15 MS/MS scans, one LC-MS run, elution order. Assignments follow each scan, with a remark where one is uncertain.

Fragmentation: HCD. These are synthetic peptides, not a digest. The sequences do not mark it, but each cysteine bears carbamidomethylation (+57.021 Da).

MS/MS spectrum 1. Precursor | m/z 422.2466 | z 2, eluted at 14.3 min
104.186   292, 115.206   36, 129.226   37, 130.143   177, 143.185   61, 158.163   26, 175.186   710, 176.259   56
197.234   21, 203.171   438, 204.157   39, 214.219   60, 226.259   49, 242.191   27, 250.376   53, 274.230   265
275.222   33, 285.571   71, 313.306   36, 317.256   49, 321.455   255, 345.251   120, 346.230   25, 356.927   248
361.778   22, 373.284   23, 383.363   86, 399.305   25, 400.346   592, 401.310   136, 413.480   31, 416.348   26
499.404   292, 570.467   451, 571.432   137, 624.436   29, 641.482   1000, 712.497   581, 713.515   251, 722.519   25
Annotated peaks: none made
Suggested sequence: MAAAVPKR, 60%

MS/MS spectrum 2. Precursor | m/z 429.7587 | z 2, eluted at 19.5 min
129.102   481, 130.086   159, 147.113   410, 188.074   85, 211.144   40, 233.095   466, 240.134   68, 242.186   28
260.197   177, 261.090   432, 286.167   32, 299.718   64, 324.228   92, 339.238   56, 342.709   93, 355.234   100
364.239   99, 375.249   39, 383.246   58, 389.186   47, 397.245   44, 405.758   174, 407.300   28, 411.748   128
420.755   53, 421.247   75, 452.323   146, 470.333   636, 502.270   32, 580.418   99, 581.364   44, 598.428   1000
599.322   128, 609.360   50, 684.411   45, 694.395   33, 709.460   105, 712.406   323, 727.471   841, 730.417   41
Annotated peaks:
147.113 y1 +K
260.197 y2 +L
470.333 y4 +PI
598.428 y5 +K
299.718 y5^2
727.471 y6 +E
364.239 y6^2
261.090 b2 +ME
389.186 b3 +K
599.322 b5 +PI
712.406 b6 +L
129.102 y1-H2O
130.086 y1-NH3
242.186 y2-H2O
452.323 y4-H2O
709.460 y6-H2O
355.234 y6-H2O^2
694.395 b6-H2O
233.095 a2
684.411 a6
420.755 precursor-H2O^2
421.247 precursor-NH3^2
211.144 internal-PI
324.228 internal-PIL
339.238 internal-KPI
Suggested sequence: MEKPILK, 98%

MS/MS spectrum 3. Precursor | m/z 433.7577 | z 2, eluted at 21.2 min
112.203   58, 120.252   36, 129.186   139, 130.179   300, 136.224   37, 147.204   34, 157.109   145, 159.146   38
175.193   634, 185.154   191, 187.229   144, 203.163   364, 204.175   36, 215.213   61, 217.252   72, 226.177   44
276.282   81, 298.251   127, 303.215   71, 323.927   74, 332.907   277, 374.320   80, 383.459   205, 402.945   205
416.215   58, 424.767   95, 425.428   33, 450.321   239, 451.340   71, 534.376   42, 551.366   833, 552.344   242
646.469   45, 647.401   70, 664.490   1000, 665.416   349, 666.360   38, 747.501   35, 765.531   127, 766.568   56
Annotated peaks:
303.215 y2 +KR
157.109 y1-H2O
Suggested sequence: TTLTFKR, 60%

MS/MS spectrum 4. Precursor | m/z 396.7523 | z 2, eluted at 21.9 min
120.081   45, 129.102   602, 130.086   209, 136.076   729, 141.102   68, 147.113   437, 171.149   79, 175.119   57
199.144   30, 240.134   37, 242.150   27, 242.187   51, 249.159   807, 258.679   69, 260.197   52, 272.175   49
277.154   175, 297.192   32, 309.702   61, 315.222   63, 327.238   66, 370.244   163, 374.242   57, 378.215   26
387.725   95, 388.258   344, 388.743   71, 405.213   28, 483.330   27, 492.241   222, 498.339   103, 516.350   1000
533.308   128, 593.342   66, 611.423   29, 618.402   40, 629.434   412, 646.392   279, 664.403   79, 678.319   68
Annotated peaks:
147.113 y1 +K
260.197 y2 +L
388.258 y4 +GA
516.350 y5 +K
258.679 y5^2
629.434 y6 +L
315.222 y6^2
277.154 b2 +YL
533.308 b5 +KGA
646.392 b6 +L
129.102 y1-H2O
130.086 y1-NH3
242.187 y2-H2O
370.244 y4-H2O
249.159 a2
618.402 a6
242.150 internal-GAL
136.076 immonium Y
Suggested sequence: YLKGALK, 98%

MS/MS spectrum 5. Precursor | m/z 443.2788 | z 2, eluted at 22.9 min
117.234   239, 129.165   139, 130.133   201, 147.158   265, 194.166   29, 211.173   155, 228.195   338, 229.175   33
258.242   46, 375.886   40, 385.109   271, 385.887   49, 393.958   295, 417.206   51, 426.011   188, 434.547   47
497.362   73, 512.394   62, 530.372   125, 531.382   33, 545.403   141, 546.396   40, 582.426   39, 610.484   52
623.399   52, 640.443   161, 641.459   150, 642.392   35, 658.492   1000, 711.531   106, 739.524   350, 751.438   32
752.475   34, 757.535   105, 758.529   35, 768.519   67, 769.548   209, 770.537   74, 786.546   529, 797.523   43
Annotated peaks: none made
Suggested sequence: VQIRLEK, 60%

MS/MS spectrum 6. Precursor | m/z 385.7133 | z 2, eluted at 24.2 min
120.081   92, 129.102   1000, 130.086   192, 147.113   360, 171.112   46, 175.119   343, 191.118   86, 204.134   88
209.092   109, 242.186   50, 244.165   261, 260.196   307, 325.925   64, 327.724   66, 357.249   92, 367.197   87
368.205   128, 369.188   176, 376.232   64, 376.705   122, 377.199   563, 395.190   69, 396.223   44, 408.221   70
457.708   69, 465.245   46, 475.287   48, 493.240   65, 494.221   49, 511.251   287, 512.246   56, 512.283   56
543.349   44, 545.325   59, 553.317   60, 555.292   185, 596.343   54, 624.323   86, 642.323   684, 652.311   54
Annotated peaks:
147.113 y1 +K
204.134 y2 +G
408.221 y4 +GF
555.292 y5 +F
642.323 y6 +S
129.102 y1-H2O
130.086 y1-NH3
376.705 precursor-H2O^2
377.199 precursor-NH3^2
120.081 immonium F
Suggested sequence: KSFGFGK, 99%

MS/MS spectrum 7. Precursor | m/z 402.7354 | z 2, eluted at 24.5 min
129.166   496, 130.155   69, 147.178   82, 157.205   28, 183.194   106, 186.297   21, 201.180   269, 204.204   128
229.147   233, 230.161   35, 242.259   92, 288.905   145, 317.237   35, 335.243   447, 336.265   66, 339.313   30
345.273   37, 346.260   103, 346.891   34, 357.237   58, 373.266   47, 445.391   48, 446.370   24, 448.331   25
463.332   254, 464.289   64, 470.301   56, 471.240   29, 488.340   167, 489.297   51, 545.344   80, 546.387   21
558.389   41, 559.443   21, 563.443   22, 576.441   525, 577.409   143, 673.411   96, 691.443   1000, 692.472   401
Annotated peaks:
470.301 b4
Suggested sequence: IDLKMGK, 60%

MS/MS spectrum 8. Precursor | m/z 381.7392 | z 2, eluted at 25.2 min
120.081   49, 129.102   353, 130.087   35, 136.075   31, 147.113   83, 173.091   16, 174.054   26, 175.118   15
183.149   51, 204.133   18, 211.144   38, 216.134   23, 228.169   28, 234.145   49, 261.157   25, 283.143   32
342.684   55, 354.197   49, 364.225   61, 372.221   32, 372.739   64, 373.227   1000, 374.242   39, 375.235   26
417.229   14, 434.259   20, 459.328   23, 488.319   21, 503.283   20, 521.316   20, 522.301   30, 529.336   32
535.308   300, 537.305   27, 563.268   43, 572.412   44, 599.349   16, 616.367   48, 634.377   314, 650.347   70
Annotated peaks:
147.113 y1 +K
234.145 y2 +S
434.259 y4 +SI
535.308 y5 +T
634.377 y6 +V
228.169 b2 +KV
529.336 b5 +TSI
616.367 b6 +S
129.102 y1-H2O
130.087 y1-NH3
216.134 y2-H2O
417.229 y4-NH3
211.144 b2-NH3
372.739 precursor-H2O^2
373.227 precursor-NH3^2
Suggested sequence: KVTSISK, 98%

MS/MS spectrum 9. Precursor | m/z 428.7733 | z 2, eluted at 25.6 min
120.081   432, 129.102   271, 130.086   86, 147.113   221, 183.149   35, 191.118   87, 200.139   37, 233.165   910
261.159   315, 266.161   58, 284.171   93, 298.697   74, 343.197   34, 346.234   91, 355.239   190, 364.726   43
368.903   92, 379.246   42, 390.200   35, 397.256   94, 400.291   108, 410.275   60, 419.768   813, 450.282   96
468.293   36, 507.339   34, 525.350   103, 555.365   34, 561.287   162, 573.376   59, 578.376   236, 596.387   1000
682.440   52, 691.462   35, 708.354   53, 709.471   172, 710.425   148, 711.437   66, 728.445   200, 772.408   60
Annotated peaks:
147.113 y1 +K
284.171 y2 +H
397.256 y3 +L
525.350 y4 +K
596.387 y5 +A
298.697 y5^2
709.471 y6 +L
355.239 y6^2
261.159 b2 +FL
573.376 b5 +AKL
129.102 y1-H2O
130.086 y1-NH3
266.161 y2-H2O
379.246 y3-H2O
507.339 y4-H2O
555.365 b5-H2O
233.165 a2
419.768 precursor-H2O^2
200.139 internal-AK
450.282 internal-AKLH
120.081 immonium F
Suggested sequence: FLAKLHK, 99%

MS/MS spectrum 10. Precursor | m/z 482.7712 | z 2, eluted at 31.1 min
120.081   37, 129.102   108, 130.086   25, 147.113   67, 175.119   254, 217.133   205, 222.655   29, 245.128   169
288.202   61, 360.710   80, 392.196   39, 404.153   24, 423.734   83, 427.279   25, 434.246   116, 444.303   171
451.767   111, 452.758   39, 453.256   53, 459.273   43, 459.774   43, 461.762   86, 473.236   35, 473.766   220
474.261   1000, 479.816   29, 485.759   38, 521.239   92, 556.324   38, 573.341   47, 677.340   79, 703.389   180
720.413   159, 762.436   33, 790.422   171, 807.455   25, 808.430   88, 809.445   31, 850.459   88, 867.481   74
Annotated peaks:
175.119 y1 +R
288.202 y2 +L
444.303 y3 +R
573.341 y4 +E
720.413 y5 +F
360.710 y5^2
867.481 y6 +F
434.246 y6^2
245.128 b2 +PF
392.196 b3 +F
521.239 b4 +E
677.340 b5 +R
790.422 b6 +L
427.279 y3-NH3
556.324 y4-NH3
703.389 y5-NH3
850.459 y6-NH3
217.133 a2
473.766 precursor-H2O^2
474.261 precursor-NH3^2
120.081 immonium F
Suggested sequence: PFFERLR, 99%

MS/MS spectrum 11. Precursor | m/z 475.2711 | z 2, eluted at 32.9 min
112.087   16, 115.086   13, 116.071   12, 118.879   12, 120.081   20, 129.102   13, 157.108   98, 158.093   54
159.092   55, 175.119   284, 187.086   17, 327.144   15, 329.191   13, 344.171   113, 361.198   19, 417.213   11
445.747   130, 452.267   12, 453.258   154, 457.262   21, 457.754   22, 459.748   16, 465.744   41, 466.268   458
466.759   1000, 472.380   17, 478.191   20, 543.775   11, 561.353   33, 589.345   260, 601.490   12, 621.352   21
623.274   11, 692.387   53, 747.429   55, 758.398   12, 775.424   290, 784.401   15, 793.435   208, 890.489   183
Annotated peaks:
175.119 y1 +R
361.198 y2 +W
621.352 y4 +FL
692.387 y5 +A
793.435 y6 +T
329.191 b3 +RTA
589.345 b5 +FL
775.424 b6 +W
157.108 y1-H2O
158.093 y1-NH3
344.171 y2-NH3
758.398 b6-NH3
561.353 a5
747.429 a6
466.268 precursor-H2O^2
466.759 precursor-NH3^2
112.087 immonium R-NH3
120.081 immonium F
159.092 immonium W
Suggested sequence: RTAFLWR, 98%

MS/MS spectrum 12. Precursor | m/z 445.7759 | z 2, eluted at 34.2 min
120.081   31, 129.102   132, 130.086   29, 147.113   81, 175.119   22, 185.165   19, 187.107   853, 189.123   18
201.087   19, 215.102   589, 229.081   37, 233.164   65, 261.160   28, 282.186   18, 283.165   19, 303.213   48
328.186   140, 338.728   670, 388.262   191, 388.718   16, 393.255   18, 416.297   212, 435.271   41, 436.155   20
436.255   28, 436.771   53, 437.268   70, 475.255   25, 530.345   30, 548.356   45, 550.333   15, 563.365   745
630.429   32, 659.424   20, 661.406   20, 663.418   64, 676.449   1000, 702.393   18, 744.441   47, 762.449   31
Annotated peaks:
147.113 y1 +K
303.213 y2 +R
416.297 y3 +L
563.365 y4 +F
282.186 y4^2
676.449 y5 +L
338.728 y5^2
388.262 y6^2 +V
215.102 b2 +DV
328.186 b3 +L
475.255 b4 +F
744.441 b6 +LR
129.102 y1-H2O
130.086 y1-NH3
659.424 y5-NH3
187.107 a2
436.771 precursor-H2O^2
233.164 internal-LF-CO
261.160 internal-LF
530.345 internal-LFLR
120.081 immonium F
Suggested sequence: DVLFLRK, 99%

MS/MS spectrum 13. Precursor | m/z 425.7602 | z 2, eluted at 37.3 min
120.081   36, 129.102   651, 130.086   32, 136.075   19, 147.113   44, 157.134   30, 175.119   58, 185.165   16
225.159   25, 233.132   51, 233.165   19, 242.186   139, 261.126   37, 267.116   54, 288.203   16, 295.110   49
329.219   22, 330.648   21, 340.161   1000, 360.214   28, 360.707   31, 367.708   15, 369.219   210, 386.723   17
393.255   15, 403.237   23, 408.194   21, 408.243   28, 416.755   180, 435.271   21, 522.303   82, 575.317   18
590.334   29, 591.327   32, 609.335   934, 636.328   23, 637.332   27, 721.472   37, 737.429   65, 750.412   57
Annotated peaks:
175.119 y1 +R
288.203 y2 +L
435.271 y3 +F
522.303 y4 +S
609.335 y5 +S
737.429 y6 +K
369.219 y6^2
242.186 b2 +LK
329.219 b3 +S
591.327 y5-H2O
360.214 y6-H2O^2
360.707 y6-NH3^2
225.159 b2-NH3
416.755 precursor-H2O^2
120.081 immonium F
Suggested sequence: LKSSFLR, 99%

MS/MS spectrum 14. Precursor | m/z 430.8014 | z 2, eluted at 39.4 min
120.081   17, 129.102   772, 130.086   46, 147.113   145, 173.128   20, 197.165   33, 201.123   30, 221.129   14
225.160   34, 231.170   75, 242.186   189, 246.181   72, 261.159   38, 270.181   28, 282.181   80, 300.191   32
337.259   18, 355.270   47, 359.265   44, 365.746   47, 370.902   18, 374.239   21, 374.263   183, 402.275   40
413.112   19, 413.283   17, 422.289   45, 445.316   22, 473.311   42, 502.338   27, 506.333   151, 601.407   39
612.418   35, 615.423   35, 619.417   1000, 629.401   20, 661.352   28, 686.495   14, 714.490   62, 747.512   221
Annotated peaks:
147.113 y1 +K
246.181 y2 +V
359.265 y3 +L
506.333 y4 +F
619.417 y5 +L
747.512 y6 +K
374.263 y6^2
242.186 b2 +LK
355.270 b3 +L
502.338 b4 +F
615.423 b5 +L
714.490 b6 +V
129.102 y1-H2O
130.086 y1-NH3
365.746 y6-NH3^2
225.160 b2-NH3
337.259 b3-H2O
686.495 a6
422.289 precursor-NH3^2
261.159 internal-LF
473.311 internal-LFLV
120.081 immonium F
Suggested sequence: LKLFLVK, 99%

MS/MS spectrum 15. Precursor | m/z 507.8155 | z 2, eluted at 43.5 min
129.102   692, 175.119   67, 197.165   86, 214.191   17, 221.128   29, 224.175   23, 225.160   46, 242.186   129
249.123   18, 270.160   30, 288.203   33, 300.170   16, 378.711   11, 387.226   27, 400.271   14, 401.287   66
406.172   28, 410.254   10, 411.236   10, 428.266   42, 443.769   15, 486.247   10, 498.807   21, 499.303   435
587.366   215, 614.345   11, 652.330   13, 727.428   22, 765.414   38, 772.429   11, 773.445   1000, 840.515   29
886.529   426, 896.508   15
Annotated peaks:
175.119 y1 +R
288.203 y2 +I
401.287 y3 +I
587.366 y4 +W
773.445 y5 +W
387.226 y5^2
886.529 y6 +I
443.769 y6^2
242.186 b2 +KI
428.266 b3 +W
614.345 b4 +W
727.428 b5 +I
840.515 b6 +I
378.711 y5-NH3^2
224.175 b2-H2O
225.160 b2-NH3
410.254 b3-H2O
411.236 b3-NH3
214.191 a2
400.271 a3
498.807 precursor-H2O^2
499.303 precursor-NH3^2
300.170 internal-IW
486.247 internal-IWW
Suggested sequence: KIWWIIR, 99%